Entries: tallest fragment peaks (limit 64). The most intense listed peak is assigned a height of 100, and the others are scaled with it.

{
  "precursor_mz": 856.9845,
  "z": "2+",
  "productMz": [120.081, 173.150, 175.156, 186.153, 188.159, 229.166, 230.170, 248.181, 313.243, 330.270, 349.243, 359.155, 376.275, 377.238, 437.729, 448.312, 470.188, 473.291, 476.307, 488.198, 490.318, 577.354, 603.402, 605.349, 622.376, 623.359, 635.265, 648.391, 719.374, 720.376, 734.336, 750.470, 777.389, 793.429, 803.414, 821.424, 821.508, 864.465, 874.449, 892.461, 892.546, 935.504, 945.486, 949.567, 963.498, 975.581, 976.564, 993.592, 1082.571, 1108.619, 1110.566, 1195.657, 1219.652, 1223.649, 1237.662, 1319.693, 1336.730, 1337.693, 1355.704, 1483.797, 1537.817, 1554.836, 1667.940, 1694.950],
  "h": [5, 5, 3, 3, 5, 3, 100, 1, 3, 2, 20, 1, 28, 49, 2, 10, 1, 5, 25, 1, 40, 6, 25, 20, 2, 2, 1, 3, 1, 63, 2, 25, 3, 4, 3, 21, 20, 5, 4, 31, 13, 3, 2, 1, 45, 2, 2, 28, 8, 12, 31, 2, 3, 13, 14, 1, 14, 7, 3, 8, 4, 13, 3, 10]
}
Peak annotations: 376.275 [y(1) +K[+229.1629]]; 490.318 [y(2) +N]; 603.402 [y(3) +I]; 750.470 [y(4) +F]; 821.508 [y(5) +A]; 892.546 [y(6) +A]; 993.592 [y(7) +T]; 1108.619 [y(8) +D]; 1237.662 [y(9) +E]; 1336.730 [y(10) +V]; 377.238 [b(1) +[+229.1629]-F]; 476.307 [b(2) +V]; 605.349 [b(3) +E]; 720.376 [b(4) +D]; 821.424 [b(5) +T]; 892.461 [b(6) +A]; 963.498 [b(7) +A]; 1110.566 [b(8) +F]; 1223.649 [b(9) +I]; 1337.693 [b(10) +N]; 473.291 [y(2)-NH3]; 975.581 [y(7)-H2O]; 976.564 [y(7)-NH3]; 1219.652 [y(9)-H2O]; 803.414 [b(5)-H2O]; 874.449 [b(6)-H2O]; 945.486 [b(7)-H2O]; 1319.693 [b(10)-H2O]; 349.243 [a(1)]; 448.312 [a(2)]; 577.354 [a(3)]; 793.429 [a(5)]; 864.465 [a(6)]; 935.504 [a(7)]; 1082.571 [a(8)]; 1195.657 [a(9)]; 359.155 [internal DTAA]; 120.081 [immonium F]; 230.170 [whole tag]
Putative peptide: [+229.1629]-FVEDTAAFINK[+229.1629]
Probability: 99%
Mass error: -0.4 ppm
Intensity explained: 89%
Bond coverage: 10 of 10
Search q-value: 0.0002
Measured neutral mass: 1711.954 Da
Order not fixed by the main ion series: none

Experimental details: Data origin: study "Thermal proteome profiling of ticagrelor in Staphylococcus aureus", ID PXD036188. Biological source: Staphylococcus aureus. Experimental condition: tmt mix: ticagrelor doses and temperatures (2D thermal proteome profiling). Proteins were subjected to digestion with trypsin. These spectra were measured on Q Exactive.